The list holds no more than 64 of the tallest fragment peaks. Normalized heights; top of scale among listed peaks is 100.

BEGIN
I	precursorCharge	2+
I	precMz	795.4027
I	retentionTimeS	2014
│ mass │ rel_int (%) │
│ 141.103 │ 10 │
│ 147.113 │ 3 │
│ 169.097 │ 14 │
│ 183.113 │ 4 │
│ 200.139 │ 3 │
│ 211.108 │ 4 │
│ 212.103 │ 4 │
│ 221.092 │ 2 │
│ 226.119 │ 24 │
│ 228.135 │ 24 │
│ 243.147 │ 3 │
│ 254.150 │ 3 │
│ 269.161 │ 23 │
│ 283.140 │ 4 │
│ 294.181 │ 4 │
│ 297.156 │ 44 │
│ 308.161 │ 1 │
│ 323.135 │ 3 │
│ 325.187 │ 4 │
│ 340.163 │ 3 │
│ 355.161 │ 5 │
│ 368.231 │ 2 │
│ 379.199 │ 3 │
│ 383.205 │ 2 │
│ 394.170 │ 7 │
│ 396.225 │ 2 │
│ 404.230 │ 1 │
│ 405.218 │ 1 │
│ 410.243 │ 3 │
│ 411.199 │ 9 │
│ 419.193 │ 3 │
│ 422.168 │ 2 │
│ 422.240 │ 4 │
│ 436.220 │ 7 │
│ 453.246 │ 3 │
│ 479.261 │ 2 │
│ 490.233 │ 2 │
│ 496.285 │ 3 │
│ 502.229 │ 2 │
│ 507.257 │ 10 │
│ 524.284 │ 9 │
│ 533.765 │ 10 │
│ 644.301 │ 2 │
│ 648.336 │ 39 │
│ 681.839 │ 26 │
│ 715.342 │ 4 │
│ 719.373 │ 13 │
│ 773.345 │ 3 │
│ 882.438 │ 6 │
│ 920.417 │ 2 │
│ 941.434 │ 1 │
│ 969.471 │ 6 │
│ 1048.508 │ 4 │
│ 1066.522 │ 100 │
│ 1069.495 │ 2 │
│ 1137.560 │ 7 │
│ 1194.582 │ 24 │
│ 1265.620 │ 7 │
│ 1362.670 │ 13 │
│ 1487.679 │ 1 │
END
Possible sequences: {"INPAGAPSYAPEQFK": 0.99}
Mods: none | Molecular formula: C73H108N18O22 | Monoisotopic mass: 1588.7886 Da | Matched intensity: 85% | Bond coverage: 12 of 14 | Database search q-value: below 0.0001 | Protein: Trigger factor (tig, Q7N0L2) | Neutral mass: 1588.791 Da
Peak identities: {"1066.522": "y9", "297.156": "internal PAGA", "648.336": "y5", "681.839": "y13^2", "228.135": "b2", "1194.582": "y11", "226.119": "internal PAG", "169.097": "internal PA", "719.373": "y6", "1362.670": "y13", "141.103": "internal PA-CO", "507.257": "b6-NH3", "533.765": "y9^2", "524.284": "b6", "1137.560": "y10", "1265.620": "y12", "436.220": "b5-NH3", "882.438": "y7", "969.471": "y8", "355.161": "internal PEQ", "212.103": "internal NP", "211.108": "b2-NH3", "1048.508": "y9-H2O", "283.140": "internal NPA", "294.181": "y2", "422.240": "y3", "325.187": "b3", "379.199": "b4-NH3", "453.246": "b5", "200.139": "a2", "419.193": "internal APSY", "147.113": "y1", "496.285": "a6", "340.163": "internal NPAG", "396.225": "b4", "368.231": "a4", "502.229": "internal PEQF", "405.218": "y3-NH3", "308.161": "b3-NH3", "404.230": "y3-H2O"}

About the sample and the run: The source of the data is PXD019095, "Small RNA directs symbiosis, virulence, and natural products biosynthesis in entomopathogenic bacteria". The sample was obtained from Photorhabdus laumondii. Enzyme: trypsin. Mass spectrometer used: Q Exactive.